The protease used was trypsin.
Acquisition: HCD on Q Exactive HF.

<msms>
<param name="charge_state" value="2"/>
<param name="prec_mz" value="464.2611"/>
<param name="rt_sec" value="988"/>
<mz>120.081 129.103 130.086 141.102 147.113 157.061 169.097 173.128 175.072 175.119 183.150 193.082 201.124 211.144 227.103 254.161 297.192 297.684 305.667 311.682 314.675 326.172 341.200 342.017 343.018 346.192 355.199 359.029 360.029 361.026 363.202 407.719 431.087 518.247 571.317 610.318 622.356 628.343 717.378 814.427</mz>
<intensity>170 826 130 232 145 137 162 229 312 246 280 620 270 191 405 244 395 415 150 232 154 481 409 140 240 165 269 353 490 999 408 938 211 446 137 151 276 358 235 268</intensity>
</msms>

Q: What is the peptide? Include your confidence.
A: LPAKPEVSS
Probability correct: 95%

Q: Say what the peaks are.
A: [(175.07, "y2-H2O"), (183.15, "a2"), (193.08, "y2"), (211.14, "b2"), (297.19, "int PAK"), (326.17, "int PEV"), (355.20, "int KPE"), (407.72, "y8²⁺"), (518.25, "y5"), (622.36, "int PAKPEV"), (717.38, "y7"), (814.43, "y8")]

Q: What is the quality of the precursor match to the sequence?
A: The theoretical m/z is 464.2609, which gives an error of +0.4 ppm.

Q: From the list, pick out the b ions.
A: b2.

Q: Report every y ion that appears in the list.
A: y2, y5, y7 and y8.

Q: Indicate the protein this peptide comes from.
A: Trifunctional enzyme subunit alpha, mitochondrial (Hadha, Q8BMS1), residues 661 to 669.